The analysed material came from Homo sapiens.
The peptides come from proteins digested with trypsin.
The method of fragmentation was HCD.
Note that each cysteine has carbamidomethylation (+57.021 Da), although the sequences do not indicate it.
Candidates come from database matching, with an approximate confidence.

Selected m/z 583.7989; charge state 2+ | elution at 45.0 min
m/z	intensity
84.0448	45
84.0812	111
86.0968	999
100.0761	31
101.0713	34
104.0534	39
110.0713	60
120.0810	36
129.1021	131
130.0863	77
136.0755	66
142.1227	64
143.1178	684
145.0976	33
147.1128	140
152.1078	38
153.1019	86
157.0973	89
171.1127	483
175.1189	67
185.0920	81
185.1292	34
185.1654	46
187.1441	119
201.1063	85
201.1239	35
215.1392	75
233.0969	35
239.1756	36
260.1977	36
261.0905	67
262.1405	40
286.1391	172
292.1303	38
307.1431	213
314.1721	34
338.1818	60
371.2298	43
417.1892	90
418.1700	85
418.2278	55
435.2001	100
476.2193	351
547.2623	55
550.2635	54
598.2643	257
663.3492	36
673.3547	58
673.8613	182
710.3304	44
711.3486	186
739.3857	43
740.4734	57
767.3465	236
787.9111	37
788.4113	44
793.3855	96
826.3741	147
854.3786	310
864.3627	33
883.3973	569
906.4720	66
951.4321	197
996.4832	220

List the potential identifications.
- AVIGDIYQCK (high)

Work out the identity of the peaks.
imm Q-NH3 at 84.04, imm K-NH3 at 84.08, imm L/I at 86.10, imm Q at 101.07, y1-H2O at 129.10, y1-NH3 at 130.09, imm Y at 136.08, a2 at 143.12, y1 at 147.11, b2-H2O at 153.10, b2 at 171.11, IGD internal at 286.14, YQ internal at 292.13, y2 at 307.14, y3-H2O at 417.19, y3 at 435.20, y4 at 598.26, y5 at 711.35, y6 at 826.37, y7 at 883.40, y8 at 996.48